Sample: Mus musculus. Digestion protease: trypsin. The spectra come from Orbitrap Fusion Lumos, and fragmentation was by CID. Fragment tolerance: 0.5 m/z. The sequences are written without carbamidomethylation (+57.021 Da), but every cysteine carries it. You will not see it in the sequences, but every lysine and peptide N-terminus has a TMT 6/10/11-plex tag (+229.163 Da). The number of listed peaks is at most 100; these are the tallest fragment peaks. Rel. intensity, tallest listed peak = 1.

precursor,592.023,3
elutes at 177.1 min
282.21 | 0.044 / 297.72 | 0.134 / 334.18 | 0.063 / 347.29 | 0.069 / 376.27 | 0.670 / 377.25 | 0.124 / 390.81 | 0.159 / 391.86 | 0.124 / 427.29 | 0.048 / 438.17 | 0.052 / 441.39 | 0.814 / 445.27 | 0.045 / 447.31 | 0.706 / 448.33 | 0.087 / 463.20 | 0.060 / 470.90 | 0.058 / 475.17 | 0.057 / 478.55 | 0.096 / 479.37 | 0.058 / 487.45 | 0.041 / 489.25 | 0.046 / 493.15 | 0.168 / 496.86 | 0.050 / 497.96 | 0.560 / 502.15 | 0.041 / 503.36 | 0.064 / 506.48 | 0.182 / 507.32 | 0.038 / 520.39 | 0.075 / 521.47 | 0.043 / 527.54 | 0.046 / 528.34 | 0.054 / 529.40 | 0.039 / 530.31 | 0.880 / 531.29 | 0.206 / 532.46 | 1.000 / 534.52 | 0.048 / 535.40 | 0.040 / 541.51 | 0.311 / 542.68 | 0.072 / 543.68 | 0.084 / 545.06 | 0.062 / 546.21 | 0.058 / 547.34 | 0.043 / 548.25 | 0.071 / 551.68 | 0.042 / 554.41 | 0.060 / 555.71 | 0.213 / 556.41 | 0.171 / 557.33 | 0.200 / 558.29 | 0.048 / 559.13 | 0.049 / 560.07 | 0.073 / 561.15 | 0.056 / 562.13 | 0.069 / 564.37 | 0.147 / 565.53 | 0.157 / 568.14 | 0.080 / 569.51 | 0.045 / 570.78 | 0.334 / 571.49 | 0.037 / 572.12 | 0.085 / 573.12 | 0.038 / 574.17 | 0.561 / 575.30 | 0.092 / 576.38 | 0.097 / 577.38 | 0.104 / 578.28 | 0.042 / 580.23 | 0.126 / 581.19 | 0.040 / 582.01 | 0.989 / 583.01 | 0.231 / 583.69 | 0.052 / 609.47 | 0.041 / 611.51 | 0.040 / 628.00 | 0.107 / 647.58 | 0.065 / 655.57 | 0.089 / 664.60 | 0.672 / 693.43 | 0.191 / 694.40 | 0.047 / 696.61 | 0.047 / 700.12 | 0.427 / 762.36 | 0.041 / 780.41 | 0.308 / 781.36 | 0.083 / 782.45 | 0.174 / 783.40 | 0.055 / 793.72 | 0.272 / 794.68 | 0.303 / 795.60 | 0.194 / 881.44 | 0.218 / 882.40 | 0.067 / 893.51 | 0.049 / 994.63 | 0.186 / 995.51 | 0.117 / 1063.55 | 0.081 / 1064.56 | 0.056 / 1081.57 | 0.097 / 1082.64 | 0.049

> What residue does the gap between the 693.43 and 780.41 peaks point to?
The interval measures 86.98 and matches serine (S), residue mass 87.03.

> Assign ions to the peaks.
{"y1": 376.27, "y2": 447.31, "y3++": 297.72, "y4": 693.43, "y5": 780.41, "y5++": 390.81, "y6": 893.51, "y7++": 496.86, "y9++": 609.47, "b3": 557.33, "b5": 782.45, "b6": 881.44, "b6++": 441.39, "b7": 994.63, "b7++": 497.96, "b8": 1081.57, "b8++": 541.51, "b10++": 664.60, "b11++": 700.12, "y3-H2O": 576.38, "b8-H2O++": 532.46, "b9-H2O++": 582.01, "b10-H2O++": 655.57, "y1 13C": 377.25, "y2 13C": 448.33, "b3 13C": 558.29, "y4 13C": 694.40, "y5 13C": 781.36, "b5 13C": 783.40, "b6 13C": 882.40, "b7 13C": 995.51, "b8 13C": 1082.64}

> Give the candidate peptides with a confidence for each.
- DVLPQVLSVM[Oxidation]AK (near certain)